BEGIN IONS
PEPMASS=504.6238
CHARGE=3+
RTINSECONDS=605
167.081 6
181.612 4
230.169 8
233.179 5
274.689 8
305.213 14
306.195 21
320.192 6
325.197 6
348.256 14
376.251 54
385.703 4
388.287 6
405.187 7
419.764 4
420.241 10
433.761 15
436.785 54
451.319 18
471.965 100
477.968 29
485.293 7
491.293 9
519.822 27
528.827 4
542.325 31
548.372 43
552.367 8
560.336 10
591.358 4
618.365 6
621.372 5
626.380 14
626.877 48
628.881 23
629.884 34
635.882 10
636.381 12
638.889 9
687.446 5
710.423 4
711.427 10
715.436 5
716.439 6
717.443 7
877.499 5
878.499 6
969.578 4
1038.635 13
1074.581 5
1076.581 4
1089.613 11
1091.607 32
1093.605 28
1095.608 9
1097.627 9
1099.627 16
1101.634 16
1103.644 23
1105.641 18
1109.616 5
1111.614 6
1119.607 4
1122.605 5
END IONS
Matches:
1. [TMTpro]-APS[Phospho]PARPK[TMTpro] (near certain)
Mods: a TMTpro tag on the N-terminus, phosphorylation on S3 and a TMTpro tag on K8 | Molecular formula: C52[13C]14H113N14[15N]4O19P | Monoisotopic mass: 1510.8518 Da | Precursor error: -1.5 ppm | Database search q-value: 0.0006 | Precursor neutral mass: 1510.850 Da | Order not shown by the fragments: P2-S3, P4-R6
Fragment annotation: 451.32 -> y1; 548.37 -> y2; 274.69 -> y2++; 436.79 -> y5++; 376.25 -> b1; 687.45 -> y3-NH3; 1038.64 -> y7-H3PO4; 519.82 -> y7-H3PO4++; 542.33 -> b3-H3PO4; 433.76 -> b6-H3PO4++; 348.26 -> a1; 471.97 -> parent-H3PO4+++; 325.20 -> internal PAR; 305.21 -> tag ion

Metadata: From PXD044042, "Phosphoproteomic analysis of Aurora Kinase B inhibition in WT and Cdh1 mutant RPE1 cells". Species: Homo sapiens. Sample details: strain: RPE1; material: cells; tmt mix: wild type and Cdh1 mutant, barasertib and untreated. Enzymatic digestion was performed using trypsin. Mass spectrometer Orbitrap Eclipse, fragmentation HCD.